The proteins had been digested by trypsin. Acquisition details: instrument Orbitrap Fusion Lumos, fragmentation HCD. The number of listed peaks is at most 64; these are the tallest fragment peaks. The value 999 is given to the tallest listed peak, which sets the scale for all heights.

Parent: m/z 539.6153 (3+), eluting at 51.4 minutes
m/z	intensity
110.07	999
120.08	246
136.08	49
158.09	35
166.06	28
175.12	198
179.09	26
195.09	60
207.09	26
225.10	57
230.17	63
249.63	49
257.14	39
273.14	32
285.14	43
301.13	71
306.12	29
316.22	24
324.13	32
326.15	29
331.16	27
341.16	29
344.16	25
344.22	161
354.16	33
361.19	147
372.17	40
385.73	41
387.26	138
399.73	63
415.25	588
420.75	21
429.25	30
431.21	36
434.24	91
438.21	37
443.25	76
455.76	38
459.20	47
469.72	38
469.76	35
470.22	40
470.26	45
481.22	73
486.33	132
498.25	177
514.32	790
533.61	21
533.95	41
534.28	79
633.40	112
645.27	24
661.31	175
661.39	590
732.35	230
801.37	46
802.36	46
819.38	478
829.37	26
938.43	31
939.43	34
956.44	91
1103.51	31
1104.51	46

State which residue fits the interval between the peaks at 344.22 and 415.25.
The residue mass of alanine (A) is 71.04, which matches the gap of 71.03.

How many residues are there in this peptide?
It has 12 residues.

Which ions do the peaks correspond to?
175.12 y1, 361.19 y3, 498.25 y4, 249.63 y4++, 661.31 y5, 331.16 y5++, 732.35 y6, 819.38 y7, 956.44 y8, 1103.51 y9, 344.22 b1, 415.25 b2, 514.32 b3, 661.39 b4, 399.73 b5++, 443.25 b6++, 158.09 y1-NH3, 344.16 y3-NH3, 481.22 y4-NH3, 801.37 y7-H2O, 802.36 y7-NH3, 938.43 y8-H2O, 469.72 y8-H2O++, 434.24 b6-H2O++, 469.76 b7-H2O++, 316.22 a1, 387.26 a2, 486.33 a3, 633.40 a4, 533.61 prec-H2O+++, 195.09 int(HG), 207.09 int(HS-H2O), 225.10 int(HS), 257.14 int(FH-CO), 273.14 int(YH-CO), 285.14 int(FH), 301.13 int(YH), 306.12 int(HGE-H2O), 324.13 int(HGE), 354.16 int(FHS-H2O), 372.17 int(FHS), 459.20 int(HSAY), 110.07 imm(H), 120.08 imm(F), 136.08 imm(Y), 230.17 cleaved tag, 470.22 y8-H2O++ isotope, 533.95 prec-H2O+++ isotope, 534.28 prec-H2O+++ 2nd isotope, 939.43 y8-H2O isotope

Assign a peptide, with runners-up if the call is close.
(+229.16)-NAVFHSAYHGER, 0.99

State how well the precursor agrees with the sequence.
m/z (calc) = 539.6092; error = +11.3 ppm.

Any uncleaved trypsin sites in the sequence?
Zero missed sites.